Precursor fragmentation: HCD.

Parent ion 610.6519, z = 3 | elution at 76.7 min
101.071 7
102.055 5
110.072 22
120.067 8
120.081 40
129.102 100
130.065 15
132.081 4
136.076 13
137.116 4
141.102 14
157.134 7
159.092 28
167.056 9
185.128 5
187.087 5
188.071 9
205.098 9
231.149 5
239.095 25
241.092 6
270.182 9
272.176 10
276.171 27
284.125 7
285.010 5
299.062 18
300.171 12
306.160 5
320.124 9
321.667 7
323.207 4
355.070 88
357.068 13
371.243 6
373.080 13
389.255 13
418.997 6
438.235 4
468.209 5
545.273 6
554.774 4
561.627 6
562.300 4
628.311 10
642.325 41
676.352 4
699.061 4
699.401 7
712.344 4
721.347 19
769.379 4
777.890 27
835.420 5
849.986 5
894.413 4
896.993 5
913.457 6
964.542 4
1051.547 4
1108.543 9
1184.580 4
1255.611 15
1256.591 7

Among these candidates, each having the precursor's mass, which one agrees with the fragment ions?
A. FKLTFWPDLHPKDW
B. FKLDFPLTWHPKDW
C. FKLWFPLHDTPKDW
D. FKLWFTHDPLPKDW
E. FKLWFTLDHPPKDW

Candidate E, FKLWFTLDHPPKDW. Matched fragment ions of the b and y series: 7 for A, 7 for B, 11 for C, 11 for D and 14 for E.

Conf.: high, 99%
Peak annotations: 205.098 [y1]; 320.124 [y2]; 545.273 [y4]; 642.325 [y5]; 321.667 [y5^2+]; 894.413 [y7]; 1108.543 [y9]; 554.774 [y9^2+]; 1255.611 [y10]; 628.311 [y10^2+]; 721.347 [y11^2+]; 777.890 [y12^2+]; 561.627 [y13^3+]; 276.171 [b2]; 389.255 [b3]; 187.087 [y1-H2O]; 712.344 [y11-H2O^2+]; 769.379 [y12-NH3^2+]; 371.243 [b3-H2O]; 323.207 [internal PPK]; 438.235 [internal PPKD]; 110.072 [Imm-H]; 120.081 [Imm-F]; 159.092 [Imm-W]